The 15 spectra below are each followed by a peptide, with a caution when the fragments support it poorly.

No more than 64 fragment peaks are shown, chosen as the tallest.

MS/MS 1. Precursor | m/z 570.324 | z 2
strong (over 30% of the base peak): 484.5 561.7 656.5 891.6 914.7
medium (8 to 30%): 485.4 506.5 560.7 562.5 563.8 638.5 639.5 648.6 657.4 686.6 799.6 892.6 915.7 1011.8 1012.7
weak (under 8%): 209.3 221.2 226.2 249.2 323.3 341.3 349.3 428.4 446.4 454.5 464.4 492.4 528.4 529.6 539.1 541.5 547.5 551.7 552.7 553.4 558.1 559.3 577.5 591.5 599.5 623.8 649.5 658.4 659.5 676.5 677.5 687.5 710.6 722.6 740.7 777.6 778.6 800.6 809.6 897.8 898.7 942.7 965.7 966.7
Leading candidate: no confident match

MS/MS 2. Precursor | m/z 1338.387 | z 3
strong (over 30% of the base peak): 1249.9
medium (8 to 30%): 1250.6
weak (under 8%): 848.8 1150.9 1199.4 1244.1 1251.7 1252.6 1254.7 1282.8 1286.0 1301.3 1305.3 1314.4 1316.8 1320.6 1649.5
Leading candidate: no confident match

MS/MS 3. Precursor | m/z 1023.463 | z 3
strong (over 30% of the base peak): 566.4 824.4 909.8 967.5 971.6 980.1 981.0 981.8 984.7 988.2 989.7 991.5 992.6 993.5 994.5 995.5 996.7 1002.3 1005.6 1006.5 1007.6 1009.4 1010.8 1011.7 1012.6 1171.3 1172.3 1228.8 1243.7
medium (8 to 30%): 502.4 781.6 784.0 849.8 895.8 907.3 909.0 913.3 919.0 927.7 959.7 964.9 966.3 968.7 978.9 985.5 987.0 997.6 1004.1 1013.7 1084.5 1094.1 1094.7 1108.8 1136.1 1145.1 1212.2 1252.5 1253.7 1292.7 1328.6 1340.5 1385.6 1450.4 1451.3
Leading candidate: unidentified

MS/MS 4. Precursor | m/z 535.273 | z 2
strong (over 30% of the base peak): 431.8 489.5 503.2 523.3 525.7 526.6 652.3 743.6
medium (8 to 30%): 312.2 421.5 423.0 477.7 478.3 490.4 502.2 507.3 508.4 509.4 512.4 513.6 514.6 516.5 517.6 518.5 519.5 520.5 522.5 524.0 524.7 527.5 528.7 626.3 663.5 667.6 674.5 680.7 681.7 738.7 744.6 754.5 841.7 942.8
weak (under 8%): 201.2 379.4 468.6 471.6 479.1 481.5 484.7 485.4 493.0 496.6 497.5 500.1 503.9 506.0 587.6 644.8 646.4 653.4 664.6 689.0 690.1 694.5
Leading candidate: DLSSNQLHR
Probability: 0.85
Could also be: n/a
Mods: none
What each peak is:
y2	312.2
y5	667.6
y6	754.5
y7	841.7
y7^2	421.5
b5	517.6
a2	201.2
precursor-H2O^2	526.6
b5 isotope	518.5

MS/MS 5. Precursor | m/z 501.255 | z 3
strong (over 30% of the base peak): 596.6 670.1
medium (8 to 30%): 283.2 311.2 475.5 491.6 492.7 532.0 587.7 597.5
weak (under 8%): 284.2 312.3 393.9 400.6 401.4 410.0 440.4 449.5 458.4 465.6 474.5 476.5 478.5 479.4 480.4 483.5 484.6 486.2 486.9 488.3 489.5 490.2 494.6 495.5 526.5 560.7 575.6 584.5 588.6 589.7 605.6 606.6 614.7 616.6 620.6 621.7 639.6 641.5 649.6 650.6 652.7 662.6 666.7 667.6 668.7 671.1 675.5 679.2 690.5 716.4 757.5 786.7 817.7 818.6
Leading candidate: YFELYHFNGIAK
Probability: 0.45
Could also be: n/a
What each peak is:
y7^2	393.9
y8^2	475.5
y9^2	532.0
y10^2	596.6
y11^2	670.1
b2	311.2
b7-H2O^2	491.6
a2	283.2
y10-H2O^2 or y10-NH3^2	587.7

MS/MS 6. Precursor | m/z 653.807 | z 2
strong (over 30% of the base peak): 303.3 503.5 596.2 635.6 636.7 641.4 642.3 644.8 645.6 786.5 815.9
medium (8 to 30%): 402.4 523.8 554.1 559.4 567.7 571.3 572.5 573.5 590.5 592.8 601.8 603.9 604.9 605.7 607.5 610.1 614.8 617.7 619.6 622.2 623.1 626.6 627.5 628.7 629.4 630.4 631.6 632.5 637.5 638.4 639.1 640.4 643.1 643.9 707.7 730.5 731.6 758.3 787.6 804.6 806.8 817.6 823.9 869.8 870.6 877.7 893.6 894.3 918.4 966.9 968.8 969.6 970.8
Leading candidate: EADNM[Oxidation]NITVGAR
Probability: 0.55
Could also be: n/a
What each peak is:
y3	303.3
y4	402.4
y5	503.5
y7	730.5
y8	877.7
y10^2	554.1
b7	804.6
b5-H2O	559.4
b7-H2O	786.5
precursor-H2O^2	644.8
y7 isotope	731.6
b7-H2O isotope	787.6

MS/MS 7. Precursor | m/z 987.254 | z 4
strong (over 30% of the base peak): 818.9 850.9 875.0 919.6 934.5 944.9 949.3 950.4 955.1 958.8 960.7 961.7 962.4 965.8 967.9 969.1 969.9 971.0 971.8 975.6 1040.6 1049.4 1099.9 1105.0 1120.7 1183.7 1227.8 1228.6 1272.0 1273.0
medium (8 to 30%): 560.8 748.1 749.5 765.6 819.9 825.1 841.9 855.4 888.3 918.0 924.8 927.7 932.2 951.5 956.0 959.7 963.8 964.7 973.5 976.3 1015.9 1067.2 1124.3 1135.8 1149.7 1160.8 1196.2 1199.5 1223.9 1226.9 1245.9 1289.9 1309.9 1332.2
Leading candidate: none found

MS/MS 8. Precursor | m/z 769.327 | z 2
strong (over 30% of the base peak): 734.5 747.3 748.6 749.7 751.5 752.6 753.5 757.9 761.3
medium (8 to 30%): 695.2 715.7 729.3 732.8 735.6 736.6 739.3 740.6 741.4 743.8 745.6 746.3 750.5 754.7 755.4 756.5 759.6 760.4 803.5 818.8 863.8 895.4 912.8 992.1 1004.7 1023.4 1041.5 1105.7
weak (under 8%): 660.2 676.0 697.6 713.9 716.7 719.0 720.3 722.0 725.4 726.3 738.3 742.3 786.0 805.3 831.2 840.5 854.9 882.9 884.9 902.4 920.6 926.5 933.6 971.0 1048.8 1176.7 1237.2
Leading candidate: not identified

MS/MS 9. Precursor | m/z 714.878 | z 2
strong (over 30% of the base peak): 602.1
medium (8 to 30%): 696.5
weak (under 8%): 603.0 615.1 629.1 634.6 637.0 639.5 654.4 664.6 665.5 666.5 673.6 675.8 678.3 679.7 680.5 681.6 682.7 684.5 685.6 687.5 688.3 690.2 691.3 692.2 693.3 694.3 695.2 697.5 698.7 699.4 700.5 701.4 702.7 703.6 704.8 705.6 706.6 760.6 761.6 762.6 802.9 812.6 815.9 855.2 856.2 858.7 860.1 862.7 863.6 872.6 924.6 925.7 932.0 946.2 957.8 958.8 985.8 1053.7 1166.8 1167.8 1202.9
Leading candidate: no confident match

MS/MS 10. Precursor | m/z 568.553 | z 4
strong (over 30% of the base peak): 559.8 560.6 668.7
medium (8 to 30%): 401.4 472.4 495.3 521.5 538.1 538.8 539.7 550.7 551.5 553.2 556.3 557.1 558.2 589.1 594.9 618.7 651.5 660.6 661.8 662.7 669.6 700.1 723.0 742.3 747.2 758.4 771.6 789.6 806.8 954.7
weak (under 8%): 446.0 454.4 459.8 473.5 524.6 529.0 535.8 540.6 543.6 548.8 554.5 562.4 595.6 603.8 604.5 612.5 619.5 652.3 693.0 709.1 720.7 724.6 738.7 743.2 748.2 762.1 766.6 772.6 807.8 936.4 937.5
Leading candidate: IHQRPELGFQEFETSALIR
Probability: 0.95
Could also be: n/a
Mods: none; From protein: Peptidase M20 dimerisation domain-containing protein (SELMODRAFT_105028, D8RZ38); Location: 59-77
What each peak is:
y3	401.4
y4	472.4
y5	559.8
y6	660.6
y7	789.6
b11^2	668.7
b12^2	742.3
b12^3	495.3
b13^2	806.8
y4-H2O	454.4
y7-H2O	771.6

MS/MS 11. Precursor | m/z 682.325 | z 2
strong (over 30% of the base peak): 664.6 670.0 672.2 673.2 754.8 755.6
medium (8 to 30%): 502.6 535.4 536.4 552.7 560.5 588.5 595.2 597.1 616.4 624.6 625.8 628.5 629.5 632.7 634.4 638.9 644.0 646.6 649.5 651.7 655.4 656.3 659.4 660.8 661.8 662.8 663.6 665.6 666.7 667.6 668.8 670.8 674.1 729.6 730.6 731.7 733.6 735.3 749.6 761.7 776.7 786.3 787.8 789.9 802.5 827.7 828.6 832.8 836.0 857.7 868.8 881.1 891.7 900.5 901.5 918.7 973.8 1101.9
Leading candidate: no peptide assigned

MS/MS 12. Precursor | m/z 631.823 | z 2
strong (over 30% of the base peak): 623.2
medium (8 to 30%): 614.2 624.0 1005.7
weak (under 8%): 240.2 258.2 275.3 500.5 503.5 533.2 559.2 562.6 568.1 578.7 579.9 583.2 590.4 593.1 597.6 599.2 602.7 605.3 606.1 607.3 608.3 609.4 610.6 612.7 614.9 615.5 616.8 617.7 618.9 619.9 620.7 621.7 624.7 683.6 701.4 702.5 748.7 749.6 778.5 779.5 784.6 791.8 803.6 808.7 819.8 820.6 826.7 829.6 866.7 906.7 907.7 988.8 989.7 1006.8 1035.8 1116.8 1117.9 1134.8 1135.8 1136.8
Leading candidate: EQVSAWTADKK
Probability: 0.70
Could also be: n/a
What each peak is:
y2	275.3
y5	562.6
y6	748.7
y7	819.8
y8	906.7
y9	1005.7
y9^2	503.5
b6	701.4
b6-H2O	683.6
precursor-H2O^2	623.2
y9 isotope	1006.8

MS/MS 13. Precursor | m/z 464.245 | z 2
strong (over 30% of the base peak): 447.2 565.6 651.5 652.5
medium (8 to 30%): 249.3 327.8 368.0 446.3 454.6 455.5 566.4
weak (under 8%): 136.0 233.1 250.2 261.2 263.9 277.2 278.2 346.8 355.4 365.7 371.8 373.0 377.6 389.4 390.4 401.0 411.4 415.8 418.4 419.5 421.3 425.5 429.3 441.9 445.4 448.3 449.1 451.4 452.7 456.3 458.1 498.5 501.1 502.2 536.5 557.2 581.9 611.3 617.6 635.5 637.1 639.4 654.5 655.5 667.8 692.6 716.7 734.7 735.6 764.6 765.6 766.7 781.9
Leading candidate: YLDFLEK
Probability: 0.65
Could also be: n/a
What each peak is:
y3	389.4
y4	536.5
y5	651.5
y6	764.6
b2	277.2
a2	249.3
precursor-H2O^2	455.5
y6 isotope	765.6

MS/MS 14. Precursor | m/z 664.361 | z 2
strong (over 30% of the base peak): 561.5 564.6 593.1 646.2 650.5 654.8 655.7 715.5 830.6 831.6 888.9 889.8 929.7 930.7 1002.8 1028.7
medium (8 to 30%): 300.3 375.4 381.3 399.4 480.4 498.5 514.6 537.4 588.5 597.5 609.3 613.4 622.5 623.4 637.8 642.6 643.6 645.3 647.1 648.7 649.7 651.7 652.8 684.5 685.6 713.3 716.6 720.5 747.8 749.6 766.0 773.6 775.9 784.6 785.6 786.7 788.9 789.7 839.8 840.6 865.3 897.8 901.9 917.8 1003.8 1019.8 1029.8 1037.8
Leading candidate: EPVNDIVSVDLK
Probability: 0.45
Could also be: n/a
What each peak is:
y3	375.4
y5	561.5
y7	773.6
y8	888.9
y9	1002.8
y6-H2O	642.6
b5-H2O	537.4
b6-H2O	650.5
b7-H2O	749.6
precursor-H2O^2	655.7
y9 isotope	1003.8

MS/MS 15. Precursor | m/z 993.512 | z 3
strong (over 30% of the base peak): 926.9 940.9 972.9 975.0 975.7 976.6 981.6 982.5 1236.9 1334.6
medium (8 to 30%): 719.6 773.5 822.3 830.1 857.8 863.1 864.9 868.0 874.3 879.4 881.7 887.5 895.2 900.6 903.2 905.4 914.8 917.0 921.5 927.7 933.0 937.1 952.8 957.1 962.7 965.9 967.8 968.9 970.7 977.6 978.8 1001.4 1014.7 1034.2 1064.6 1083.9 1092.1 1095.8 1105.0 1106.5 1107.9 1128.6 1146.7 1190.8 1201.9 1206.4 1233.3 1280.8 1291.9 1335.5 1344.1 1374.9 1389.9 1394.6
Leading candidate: no confident match

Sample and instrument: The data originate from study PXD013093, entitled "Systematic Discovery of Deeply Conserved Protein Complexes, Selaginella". The material is from Selaginella moellendorffii. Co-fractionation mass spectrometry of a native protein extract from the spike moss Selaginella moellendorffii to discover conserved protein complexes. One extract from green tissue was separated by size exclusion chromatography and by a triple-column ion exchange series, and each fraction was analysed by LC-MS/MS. Digestion enzyme: trypsin. Note that the instrument was Orbitrap Fusion Lumos. Low-resolution MS/MS; allow 0.5 m/z on fragment masses.